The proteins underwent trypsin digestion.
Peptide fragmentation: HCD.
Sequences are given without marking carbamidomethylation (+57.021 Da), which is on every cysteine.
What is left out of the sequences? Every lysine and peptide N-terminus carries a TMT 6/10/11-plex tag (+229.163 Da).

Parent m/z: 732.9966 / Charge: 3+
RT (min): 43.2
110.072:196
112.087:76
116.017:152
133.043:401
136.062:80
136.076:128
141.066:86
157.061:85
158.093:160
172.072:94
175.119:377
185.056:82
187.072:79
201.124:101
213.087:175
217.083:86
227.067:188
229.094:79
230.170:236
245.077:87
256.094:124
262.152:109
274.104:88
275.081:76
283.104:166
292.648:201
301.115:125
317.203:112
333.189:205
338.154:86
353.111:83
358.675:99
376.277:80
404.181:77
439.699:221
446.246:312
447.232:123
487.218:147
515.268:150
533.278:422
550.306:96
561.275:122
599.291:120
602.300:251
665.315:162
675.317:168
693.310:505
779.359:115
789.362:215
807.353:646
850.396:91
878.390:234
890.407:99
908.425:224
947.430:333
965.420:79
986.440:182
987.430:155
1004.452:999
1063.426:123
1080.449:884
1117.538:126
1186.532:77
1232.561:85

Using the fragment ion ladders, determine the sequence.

Precursor m/z 732.9966 at 3+ works out to 2195.968 Da neutral mass.

The y series goes from the C-terminus, and its starting value is water plus a proton (19.018):
y1 175.119: +156.101 = R
y2 262.152: +87.033 = S
y3 333.189: +71.037 = A
y4 447.232: +114.043 = N
y5 561.275: +114.043 = N
y6 675.317: +114.042 = N
y7 789.362: +114.045 = N
y8 890.407: +101.045 = T
y9 947.430: +57.023 = G
y10 1004.452: +57.022 = G
y11 1117.538: +113.086 = L/I
y12 1232.561: +115.023 = D
From: last y ion; to: whole peptide (MH+); difference: 964.41 = an unread stretch

b series read N-terminus first; origin at a proton (1.007):
b1 317.203: +316.196 = S with the terminal +229.16
b2 446.246: +129.043 = E
b3 533.278: +87.032 = S
b4 693.310: +160.032 = C(+57.02)
b5 807.353: +114.043 = N
b6 878.390: +71.037 = A
b7 965.420: +87.030 = S
b8 1080.449: +115.029 = D

Peptide match SESCNASDIGGTNNNNASR; calc. mass 2195.966 Da. Caveat: nothing in these steps tells L from I.

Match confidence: 99%
Fragment ions: 112.087: R-NH3 immonium | 133.043: C(cam) immonium | 158.093: y1-NH3 | 175.119: y1 | 217.083: int. ES | 229.094: int. NN | 230.170: intact tag | 256.094: int. ASD-H2O | 262.152: y2 | 274.104: int. ASD | 275.081: int. CN | 317.203: b1 | 333.189: y3 | 446.246: b2 | 447.232: y4 | 515.268: b3-H2O | 533.278: b3 | 561.275: y5 | 665.315: a4 | 675.317: y6 | 693.310: b4 | 779.359: a5 | 789.362: y7 | 807.353: b5 | 850.396: a6 | 878.390: b6 | 890.407: y8 | 947.430: y9 | 965.420: b7 | 986.440: y10-H2O | 987.430: y10-NH3 | 1004.452: y10 | 1063.426: b8-NH3 | 1080.449: b8 | 1117.538: y11 | 1232.561: y12